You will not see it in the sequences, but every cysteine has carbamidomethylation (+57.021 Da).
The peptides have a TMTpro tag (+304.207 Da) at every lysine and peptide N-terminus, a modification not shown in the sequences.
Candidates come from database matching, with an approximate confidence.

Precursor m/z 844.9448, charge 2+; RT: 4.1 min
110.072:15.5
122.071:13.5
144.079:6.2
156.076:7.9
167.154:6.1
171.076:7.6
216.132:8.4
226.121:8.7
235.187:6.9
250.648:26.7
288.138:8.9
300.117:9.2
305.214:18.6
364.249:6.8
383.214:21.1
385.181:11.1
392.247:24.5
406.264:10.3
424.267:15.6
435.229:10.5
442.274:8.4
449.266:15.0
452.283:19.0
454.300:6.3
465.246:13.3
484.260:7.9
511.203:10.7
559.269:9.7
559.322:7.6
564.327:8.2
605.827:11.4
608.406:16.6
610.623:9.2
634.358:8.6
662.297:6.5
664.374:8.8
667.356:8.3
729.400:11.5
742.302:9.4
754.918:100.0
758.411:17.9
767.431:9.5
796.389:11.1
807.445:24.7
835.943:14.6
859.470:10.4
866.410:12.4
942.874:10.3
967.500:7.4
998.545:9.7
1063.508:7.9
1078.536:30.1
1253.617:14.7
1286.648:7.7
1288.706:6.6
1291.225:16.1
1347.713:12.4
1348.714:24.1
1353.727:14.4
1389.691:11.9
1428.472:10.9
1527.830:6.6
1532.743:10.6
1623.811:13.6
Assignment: SSSTYTFCK [strong]
Mods: only the fixed ones
Elemental formula: C62[13C]14H119N13[15N]4O23S
Precursor error: +0.8 ppm
Share of listed intensity explained: 15%
Cleavages seen: 5 of 8
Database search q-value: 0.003
Protein: IQ motif and SEC7 domain-containing protein 3 (IQSEC3, Q9UPP2)
Position in protein: 913-921
Observed mass: 1687.875 Da
Peak assignments: 1078.536 b7 | 392.247 b1 | 305.214 tag ion | 758.411 y3 | 835.943 precursor-H2O++ | 859.470 y4 | 667.356 b4 | 364.249 a1

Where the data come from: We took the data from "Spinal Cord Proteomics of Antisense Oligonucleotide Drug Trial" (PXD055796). Species of origin: Homo sapiens. Sample details: run type: fraction series; material: spinal cord tissue; extract: high-pH reversed-phase peptide fraction; fraction: 05. The digest was prepared with trypsin. For these measurements the instrument was Orbitrap Astral and fragmentation was done by HCD.